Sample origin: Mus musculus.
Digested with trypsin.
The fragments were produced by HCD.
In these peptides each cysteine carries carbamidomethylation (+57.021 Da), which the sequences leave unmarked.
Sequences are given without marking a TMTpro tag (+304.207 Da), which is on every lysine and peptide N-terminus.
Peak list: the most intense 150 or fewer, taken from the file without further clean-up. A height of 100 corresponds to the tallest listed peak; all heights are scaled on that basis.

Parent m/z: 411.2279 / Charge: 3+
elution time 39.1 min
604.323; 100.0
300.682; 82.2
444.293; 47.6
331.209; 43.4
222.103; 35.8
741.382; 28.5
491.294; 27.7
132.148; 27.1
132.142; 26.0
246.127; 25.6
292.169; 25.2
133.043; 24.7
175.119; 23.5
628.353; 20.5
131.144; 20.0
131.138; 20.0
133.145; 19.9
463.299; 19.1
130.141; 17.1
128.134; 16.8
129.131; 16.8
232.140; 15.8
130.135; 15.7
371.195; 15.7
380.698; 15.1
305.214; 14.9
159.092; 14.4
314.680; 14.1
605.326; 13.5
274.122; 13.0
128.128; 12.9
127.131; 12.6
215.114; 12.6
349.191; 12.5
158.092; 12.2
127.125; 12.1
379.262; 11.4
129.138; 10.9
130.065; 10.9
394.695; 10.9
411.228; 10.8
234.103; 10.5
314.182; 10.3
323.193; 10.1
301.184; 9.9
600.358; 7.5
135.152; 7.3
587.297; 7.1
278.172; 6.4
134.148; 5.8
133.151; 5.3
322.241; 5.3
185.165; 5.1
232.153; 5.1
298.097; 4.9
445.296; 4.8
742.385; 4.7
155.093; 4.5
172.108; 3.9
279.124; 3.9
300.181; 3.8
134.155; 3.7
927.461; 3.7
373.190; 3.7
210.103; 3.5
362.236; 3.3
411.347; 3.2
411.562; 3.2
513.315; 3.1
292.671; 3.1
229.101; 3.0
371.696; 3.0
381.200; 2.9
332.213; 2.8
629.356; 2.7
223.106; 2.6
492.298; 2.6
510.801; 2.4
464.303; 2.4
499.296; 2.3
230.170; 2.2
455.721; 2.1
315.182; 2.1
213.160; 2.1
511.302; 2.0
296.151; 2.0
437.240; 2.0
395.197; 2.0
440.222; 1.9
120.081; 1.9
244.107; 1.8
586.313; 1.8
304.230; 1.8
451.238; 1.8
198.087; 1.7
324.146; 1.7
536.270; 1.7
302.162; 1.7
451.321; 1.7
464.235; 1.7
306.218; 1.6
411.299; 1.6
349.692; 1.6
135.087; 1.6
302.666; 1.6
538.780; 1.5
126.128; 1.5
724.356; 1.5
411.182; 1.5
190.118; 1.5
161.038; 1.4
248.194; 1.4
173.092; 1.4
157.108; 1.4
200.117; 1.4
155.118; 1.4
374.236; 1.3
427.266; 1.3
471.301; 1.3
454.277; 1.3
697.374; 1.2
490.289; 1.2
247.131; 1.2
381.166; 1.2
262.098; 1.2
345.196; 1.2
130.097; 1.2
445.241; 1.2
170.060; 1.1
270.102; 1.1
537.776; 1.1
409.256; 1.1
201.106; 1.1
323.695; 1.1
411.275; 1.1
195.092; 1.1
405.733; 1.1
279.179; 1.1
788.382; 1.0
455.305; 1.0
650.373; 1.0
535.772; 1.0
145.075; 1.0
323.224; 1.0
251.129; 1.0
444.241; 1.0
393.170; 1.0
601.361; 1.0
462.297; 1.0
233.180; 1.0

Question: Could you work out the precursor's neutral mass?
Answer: The m/z less the proton mass (1.00728), all multiplied by 3, is 1230.662 Da.

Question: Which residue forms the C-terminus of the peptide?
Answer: R (arginine).

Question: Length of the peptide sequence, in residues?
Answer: Residue count: 7.

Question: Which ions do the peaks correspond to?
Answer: 126.128 = reporter; 127.125 = reporter; 127.131 = reporter; 128.128 = reporter; 128.134 = reporter; 129.131 = reporter; 129.138 = reporter; 130.135 = reporter; 130.141 = reporter; 131.138 = reporter; 131.144 = reporter; 132.142 = reporter; 132.148 = reporter; 133.043 = imm C(cam); 133.145 = reporter; 133.151 = reporter; 134.148 = reporter; 134.155 = reporter; 135.152 = reporter; 157.108 = y1-H2O; 158.092 = y1-NH3; 159.092 = imm W; 175.119 = y1; 185.165 = internal IV-CO; 213.160 = internal IV; 215.114 = y2-NH3; 232.140 = y2; 246.127 = internal CI-CO; 247.131 = internal CI-CO isotope; 270.102 = internal HC-CO; 274.122 = internal CI; 298.097 = internal HC; 305.214 = cleaved tag; 306.218 = cleaved tag isotope; 314.182 = y3-NH3; 314.680 = b2++; 315.182 = b2++ isotope; 331.209 = y3; 332.213 = y3 isotope; 371.195 = y6++; 371.696 = y6++ isotope; 373.190 = internal CIV; 394.695 = b3++; 395.197 = b3++ isotope; 411.182 = internal HCI; 411.228 = prec+++; 427.266 = y4-NH3; 444.293 = y4; 445.296 = y4 isotope; 451.238 = b4++; 463.299 = a1; 464.303 = a1 isotope; 491.294 = b1; 492.298 = b1 isotope; 587.297 = y5-NH3; 600.358 = a2; 601.361 = a2 isotope; 604.323 = y5; 605.326 = y5 isotope; 628.353 = b2; 629.356 = b2 isotope; 724.356 = y6-NH3; 741.382 = y6; 742.385 = y6 isotope; 788.382 = b3

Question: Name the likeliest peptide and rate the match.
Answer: {"WHCIVGR": "99%"}

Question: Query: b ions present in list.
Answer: b1, b2, b3 and b4.

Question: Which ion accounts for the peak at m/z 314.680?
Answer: Peak at m/z 314.680, assigned b2++: the first 2 residues (WH), charge 2+.